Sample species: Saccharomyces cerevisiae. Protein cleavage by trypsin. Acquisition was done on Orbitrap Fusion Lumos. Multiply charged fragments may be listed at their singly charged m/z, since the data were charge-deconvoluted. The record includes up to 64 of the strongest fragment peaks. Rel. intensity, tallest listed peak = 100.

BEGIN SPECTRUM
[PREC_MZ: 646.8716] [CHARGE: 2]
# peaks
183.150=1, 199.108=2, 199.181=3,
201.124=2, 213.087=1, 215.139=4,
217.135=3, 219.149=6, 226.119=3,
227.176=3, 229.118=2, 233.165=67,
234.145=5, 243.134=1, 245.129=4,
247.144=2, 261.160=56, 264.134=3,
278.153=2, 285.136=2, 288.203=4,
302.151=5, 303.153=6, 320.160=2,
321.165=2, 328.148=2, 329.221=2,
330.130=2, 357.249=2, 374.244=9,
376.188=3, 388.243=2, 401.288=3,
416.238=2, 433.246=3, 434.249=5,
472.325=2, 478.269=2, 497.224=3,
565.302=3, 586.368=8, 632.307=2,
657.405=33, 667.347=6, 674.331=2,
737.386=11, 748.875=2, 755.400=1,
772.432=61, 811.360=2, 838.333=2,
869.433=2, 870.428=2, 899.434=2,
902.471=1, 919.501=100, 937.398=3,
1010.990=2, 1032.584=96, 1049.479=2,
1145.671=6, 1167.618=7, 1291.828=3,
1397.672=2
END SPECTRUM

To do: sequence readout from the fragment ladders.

Precursor (2+) at m/z 646.8716: neutral mass 1291.729 Da.

From a start of water plus a proton (19.018), the y ions read from the C-terminal end:
y2 288.203: +269.185 = a gap that could be L/I + R
y3 401.288: +113.085 = L/I
y4 472.325: +71.037 = A
y5 586.368: +114.043 = N
y6 657.405: +71.037 = A
y7 772.432: +115.027 = D
y8 919.501: +147.069 = F
y9 1032.584: +113.083 = L/I
y10 1145.671: +113.087 = L/I
Intact peptide (MH+) less the final y ion: 147.06 = F

b-ion series, N-terminus onward, starting at 1.007 (a proton):
b2 261.160: +260.153 = a gap that could be F + L/I
b3 374.244: +113.084 = L/I

These steps get as far as FLLFDANAL<gap 269.185>, leaving the gaps open. Leu and Ile weigh the same, so both are written L.

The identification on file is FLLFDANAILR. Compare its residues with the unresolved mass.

LR weighs 269.185, for the gap of 269.185.
Whole peptide: calculated 1291.729 Da, measured 1291.729.

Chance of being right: 99%
Peak labels: y2 288.203, y3 401.288, y4 472.325, y5 586.368, y6 657.405, y7 772.432, y8 919.501, y9 1032.584, y10 1145.671, b2 261.160, b3 374.244, y7-NH3 755.400, y8-NH3 902.471, a2 233.165, int LL-CO 199.181, int LL 227.176, int LFD 376.188